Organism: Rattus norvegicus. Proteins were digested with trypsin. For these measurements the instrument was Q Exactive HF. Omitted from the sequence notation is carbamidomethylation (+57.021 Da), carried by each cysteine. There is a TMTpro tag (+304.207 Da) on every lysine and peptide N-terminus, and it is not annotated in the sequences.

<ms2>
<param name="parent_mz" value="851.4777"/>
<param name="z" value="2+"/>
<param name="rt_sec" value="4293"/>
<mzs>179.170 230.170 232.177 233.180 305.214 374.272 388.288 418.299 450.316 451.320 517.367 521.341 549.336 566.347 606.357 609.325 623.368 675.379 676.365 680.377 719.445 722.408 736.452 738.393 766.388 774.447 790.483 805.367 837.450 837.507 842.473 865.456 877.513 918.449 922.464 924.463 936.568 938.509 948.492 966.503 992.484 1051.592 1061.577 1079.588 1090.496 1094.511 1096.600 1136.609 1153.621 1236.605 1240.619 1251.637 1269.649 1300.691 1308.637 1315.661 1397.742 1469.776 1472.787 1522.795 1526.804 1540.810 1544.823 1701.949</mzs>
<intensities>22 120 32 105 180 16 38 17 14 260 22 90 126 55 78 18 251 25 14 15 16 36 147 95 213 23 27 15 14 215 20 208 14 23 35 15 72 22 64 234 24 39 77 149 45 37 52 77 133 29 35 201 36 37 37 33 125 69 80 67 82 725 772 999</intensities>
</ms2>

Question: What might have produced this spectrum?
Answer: PFGCVTLGDK 99%

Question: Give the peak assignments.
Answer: 1701.95 parent | 451.32 y1 | 623.37 y3 | 966.50 b6 | 837.51 y5 | 766.39 b4 | 865.46 b5 | 1251.64 b9 | 305.21 whole tag | 1079.59 b7 | 736.45 y4 | 1153.62 y8 | 549.34 b2 | 738.39 a4 | 521.34 a2 | 606.36 b3 | 1136.61 b8 | 1061.58 b7-H2O | 936.57 y6 | 948.49 b6-H2O | 566.35 y2 | 1096.60 y7 | 1051.59 a7 | 1300.69 y9 | 938.51 a6 | 842.47 parent-H2O^2+ | 374.27 a1

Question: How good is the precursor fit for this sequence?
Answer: Error -0.5 ppm vs. calculated m/z 851.4781.

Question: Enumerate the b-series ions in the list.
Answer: b2, b3, b4, b5, b6, b7, b8 and b9.

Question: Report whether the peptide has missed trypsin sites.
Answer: The peptide contains none.